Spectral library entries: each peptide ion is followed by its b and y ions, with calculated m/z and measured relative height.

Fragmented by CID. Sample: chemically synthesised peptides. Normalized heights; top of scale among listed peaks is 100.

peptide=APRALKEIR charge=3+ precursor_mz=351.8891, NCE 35
BEGIN PEAKS
163.1028: 1% b3^2+;
169.0972: 2% b2;
175.1190: 17% y1;
198.6213: 1% b4^2+;
209.1264: 1% y3^2+;
255.1634: 3% b5^2+;
273.1739: 11% y4^2+;
288.2030: 70% y2;
319.2108: 26% b6^2+;
325.1983: 6% b3;
329.7159: 3% y5^2+;
365.2345: 1% y6^2+;
383.7321: 49% b7^2+;
396.2354: 8% b4;
417.2456: 100% y3;
440.2742: 7% b8^2+;
443.2851: 10% y7^2+;
491.8115: 93% y8^2+;
509.3195: 70% b5;
545.3406: 16% y4;
637.4144: 9% b6;
658.4246: 1% y5;
729.4617: 1% y6;
766.4570: 1% b7
END PEAKS

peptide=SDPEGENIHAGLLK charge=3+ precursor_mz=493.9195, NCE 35
BEGIN PEAKS
147.1128: 1% y1;
187.1441: 1% y3^2+;
203.0663: 14% b2;
251.1734: 1% y5^2+;
260.1969: 1% y2;
300.1190: 1% b3;
319.7029: 1% y6^2+;
373.2809: 1% y3;
429.1616: 2% b4;
430.3024: 1% y4;
433.2664: 1% y8^2+;
486.1831: 1% b5;
501.3395: 1% y5;
526.2984: 8% y10^2+;
615.2256: 1% b6;
638.3984: 1% y6;
639.3461: 100% y12^2+;
667.3228: 1% b13^2+;
696.8595: 1% y13^2+;
729.2686: 1% b7;
751.4825: 1% y7;
842.3527: 1% b8;
865.5254: 1% y8;
979.4116: 1% b9;
994.5680: 1% y9;
1051.5895: 1% y10;
1107.4701: 1% b11
END PEAKS

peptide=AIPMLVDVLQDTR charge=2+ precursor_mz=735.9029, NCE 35
BEGIN PEAKS
276.1666: 43% y2;
282.1812: 1% b3;
391.1936: 38% y3;
413.2217: 10% b4;
473.2536: 1% y8^2+;
519.2521: 100% y4;
526.3058: 35% b5;
529.7957: 1% y9^2+;
595.3159: 1% y10^2+;
625.3742: 40% b6;
632.3362: 53% y5;
700.3843: 3% y12^2+;
731.4046: 6% y6;
740.4011: 1% b7;
839.4695: 33% b8;
846.4316: 57% y7;
945.5000: 42% y8;
952.5536: 41% b9;
1058.5841: 12% y9;
1080.6122: 13% b10;
1189.6245: 1% y10;
1195.6392: 3% b11;
1286.6772: 7% y11;
1296.6868: 3% b12
END PEAKS

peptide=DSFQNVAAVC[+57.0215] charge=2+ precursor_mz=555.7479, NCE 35
BEGIN PEAKS
179.0485: 41% y1;
203.0663: 1% b2;
278.1169: 24% y2;
349.1540: 24% y3;
350.1347: 6% b3;
420.1911: 81% y4;
478.1932: 9% b4;
519.2595: 24% y5;
592.2361: 10% b5;
633.3025: 16% y6;
691.3046: 96% b6;
761.3610: 4% y7;
762.3417: 38% b7;
833.3788: 24% b8;
908.4294: 1% y8;
932.4472: 100% b9;
995.4615: 1% y9
END PEAKS

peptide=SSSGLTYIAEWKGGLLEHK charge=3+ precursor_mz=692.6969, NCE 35
BEGIN PEAKS
207.1108: 1% y3^2+;
262.1034: 1% b3;
284.1717: 2% y2;
319.1248: 1% b4;
320.1949: 1% y5^2+;
348.7056: 1% y6^2+;
377.2163: 1% y7^2+;
413.2143: 1% y3;
432.2089: 5% b5;
441.2638: 1% y8^2+;
526.2984: 1% y4;
533.2566: 4% b6;
534.3035: 4% y9^2+;
598.8248: 8% y10^2+;
662.3326: 2% b12^2+;
690.8433: 1% b13^2+;
690.8853: 1% y12^2+;
696.3199: 1% b7;
696.4039: 1% y6;
719.3541: 1% b14^2+;
753.4254: 9% y7;
772.4170: 23% y13^2+;
775.8961: 1% b15^2+;
809.4039: 2% b8;
822.9409: 75% y14^2+;
832.4381: 1% b16^2+;
879.4828: 14% y15^2+;
880.4411: 5% b9;
881.5203: 2% y8;
896.9594: 2% b17^2+;
907.9936: 30% y16^2+;
951.5096: 100% y17^2+;
965.4889: 4% b18^2+;
995.0256: 6% y18^2+;
1009.4836: 1% b10;
1067.5996: 1% y9;
1195.5630: 1% b11;
1196.6422: 1% y10;
1380.6794: 1% b13;
1380.7634: 1% y12;
1550.7849: 1% b15
END PEAKS

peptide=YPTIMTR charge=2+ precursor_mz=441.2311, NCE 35
BEGIN PEAKS
175.1190: 1% y1;
261.1234: 33% b2;
276.1666: 3% y2;
311.1731: 4% y5^2+;
359.6995: 100% y6^2+;
362.1711: 5% b3;
407.2071: 35% y3;
475.2551: 3% b4;
520.2912: 19% y4;
606.2956: 1% b5;
621.3389: 66% y5;
707.3433: 1% b6;
718.3916: 17% y6
END PEAKS

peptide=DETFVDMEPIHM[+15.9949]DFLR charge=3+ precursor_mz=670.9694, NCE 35
BEGIN PEAKS
218.1394: 1% y3^2+;
245.0768: 10% b2;
288.2030: 1% y2;
346.1245: 8% b3;
349.1705: 1% y5^2+;
417.7000: 1% y6^2+;
435.2714: 2% y3;
474.2420: 1% y7^2+;
493.1929: 6% b4;
522.7684: 20% y8^2+;
550.2984: 1% y4;
587.2897: 13% y9^2+;
592.2613: 11% b5;
652.8099: 28% y10^2+;
697.3338: 1% y5;
707.2883: 2% b6;
710.3234: 84% y11^2+;
731.3049: 1% b12^2+;
759.8576: 100% y12^2+;
788.8184: 1% b13^2+;
833.3918: 59% y13^2+;
834.3927: 14% y6;
838.3287: 4% b7;
862.3525: 1% b14^2+;
883.9156: 99% y14^2+;
918.8946: 1% b15^2+;
947.4767: 1% y7;
948.4370: 1% y15^2+;
967.3713: 4% b8;
1044.5295: 1% y8;
1064.4241: 1% b9;
1173.5721: 1% y9;
1177.5082: 1% b10;
1304.6125: 1% y10
END PEAKS

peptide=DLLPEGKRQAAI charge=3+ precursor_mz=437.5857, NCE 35
BEGIN PEAKS
203.1390: 1% y2;
229.1183: 47% b2;
274.1761: 1% y3;
279.6715: 1% y5^2+;
342.2024: 19% b3;
343.7190: 4% y6^2+;
372.2298: 10% y7^2+;
377.2107: 1% b7^2+;
436.7511: 1% y8^2+;
439.2551: 1% b4;
455.2613: 1% b8^2+;
541.8195: 100% y10^2+;
558.3358: 1% y5;
568.2977: 1% b5;
590.3276: 6% b11^2+;
598.3615: 2% y11^2+;
625.3192: 1% b6;
686.4308: 1% y6;
743.4523: 4% y7;
753.4141: 1% b7;
872.4948: 1% y8;
909.5153: 1% b8
END PEAKS

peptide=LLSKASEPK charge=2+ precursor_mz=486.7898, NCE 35
BEGIN PEAKS
147.1128: 4% y1;
227.1754: 19% b2;
230.6237: 1% y4^2+;
244.1656: 79% y2;
257.1734: 2% b5^2+;
266.1423: 1% y5^2+;
314.2074: 6% b3;
330.1898: 1% y6^2+;
365.2107: 4% b7^2+;
373.7058: 45% y7^2+;
413.7371: 4% b8^2+;
430.2478: 28% y8^2+;
442.3024: 5% b4;
460.2402: 13% y4;
513.3395: 5% b5;
531.2773: 31% y5;
600.3715: 5% b6;
659.3723: 12% y6;
729.4141: 100% b7;
746.4043: 97% y7;
826.4669: 5% b8;
859.4883: 4% y8
END PEAKS

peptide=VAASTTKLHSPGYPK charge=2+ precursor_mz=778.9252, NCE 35
BEGIN PEAKS
242.1499: 1% b3;
244.1656: 1% y2;
329.1819: 2% b4;
330.1898: 1% b7^2+;
393.2007: 1% y7^2+;
407.2289: 1% y3;
430.2296: 50% b5;
449.7427: 1% y8^2+;
455.2613: 1% b9^2+;
464.2504: 1% y4;
513.7902: 1% y9^2+;
531.2773: 1% b6;
547.3036: 1% b11^2+;
561.3031: 1% y5;
564.3140: 1% y10^2+;
648.3351: 3% y6;
658.3539: 100% y12^2+;
659.3723: 4% b7;
693.8724: 2% y13^2+;
729.3910: 2% y14^2+;
772.4564: 1% b8;
785.3940: 1% y7;
898.4781: 1% y8;
909.5153: 23% b9;
996.5472: 5% b10;
1026.5731: 1% y9;
1093.6000: 1% b11;
1127.6207: 16% y10;
1150.6215: 1% b12;
1228.6685: 1% y11;
1313.6848: 2% b13;
1315.7004: 31% y12;
1386.7375: 1% y13;
1410.7375: 17% b14;
1457.7747: 1% y14
END PEAKS

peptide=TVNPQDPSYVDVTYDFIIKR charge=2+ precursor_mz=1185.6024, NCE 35
BEGIN PEAKS
412.2191: 1% b4;
416.2980: 2% y3;
529.3820: 2% y4;
540.2776: 1% b5;
635.3455: 1% y10^2+;
655.3046: 20% b6;
676.4504: 23% y5;
752.3574: 1% b7;
766.4114: 1% y12^2+;
791.4774: 6% y6;
839.3893: 1% b8;
954.5407: 7% y7;
1002.4527: 5% b9;
1055.5884: 20% y8;
1098.5466: 1% b19^2+;
1101.5211: 5% b10;
1135.0786: 1% y19^2+;
1154.6569: 34% y9;
1216.5481: 4% b11;
1269.6837: 21% y10;
1315.6165: 3% b12;
1368.7522: 15% y11;
1416.6642: 1% b13;
1531.8156: 5% y12;
1579.7275: 1% b14;
1618.8475: 3% y13;
1694.7544: 3% b15;
1715.9003: 100% y14;
1830.9272: 7% y15;
1841.8229: 1% b16;
1954.9069: 1% b17;
1958.9858: 1% y16
END PEAKS

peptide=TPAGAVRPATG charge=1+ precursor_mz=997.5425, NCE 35
BEGIN PEAKS
327.1663: 1% b4;
345.1768: 7% y4;
398.2034: 16% b5;
497.2718: 14% b6;
501.2780: 9% y5;
600.3464: 7% y6;
653.3729: 100% b7;
671.3835: 12% y7;
728.4050: 25% y8;
750.4257: 1% b8;
799.4421: 76% y9;
821.4628: 6% b9;
896.4948: 30% y10;
922.5105: 24% b10
END PEAKS

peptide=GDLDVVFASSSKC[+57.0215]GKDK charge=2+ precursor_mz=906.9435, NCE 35
BEGIN PEAKS
262.1397: 1% y2;
286.1397: 1% b3;
390.2347: 3% y3;
401.1667: 4% b4;
447.2562: 4% y4;
455.2266: 7% y8^2+;
500.2351: 9% b5;
534.2611: 2% y10^2+;
599.3035: 11% b6;
607.2868: 9% y5;
657.3295: 17% y12^2+;
706.8638: 12% y13^2+;
712.3297: 7% b14^2+;
735.3818: 10% y6;
746.3719: 6% b7;
764.3772: 11% y14^2+;
776.3772: 18% b15^2+;
817.4091: 9% b8;
820.9193: 55% y15^2+;
822.4138: 14% y7;
833.8907: 58% b16^2+;
878.4327: 100% y16^2+;
909.4459: 2% y8;
991.4731: 3% b10;
996.4778: 21% y9;
1067.5150: 29% y10;
1078.5051: 1% b11;
1206.6001: 2% b12;
1214.5834: 41% y11;
1313.6519: 20% y12;
1366.6307: 5% b13;
1412.7202: 1% y13;
1423.6522: 1% b14;
1527.7472: 1% y14;
1551.7472: 11% b15;
1666.7742: 3% b16
END PEAKS

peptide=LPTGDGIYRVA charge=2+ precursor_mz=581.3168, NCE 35
BEGIN PEAKS
189.1234: 1% y2;
211.1441: 4% b2;
311.1896: 1% y5^2+;
312.1918: 3% b3;
345.2245: 4% y3;
369.2133: 3% b4;
397.2138: 1% y7^2+;
476.2484: 5% y9^2+;
484.2402: 40% b5;
487.2587: 10% b9^2+;
508.2878: 19% y4;
524.7747: 100% y10^2+;
536.7929: 19% b10^2+;
541.2617: 3% b6;
621.3719: 5% y5;
654.3457: 3% b7;
678.3933: 59% y6;
793.4203: 12% y7;
817.4091: 1% b8;
850.4418: 21% y8;
951.4894: 25% y9;
973.5101: 2% b9;
1048.5422: 3% y10;
1072.5786: 1% b10
END PEAKS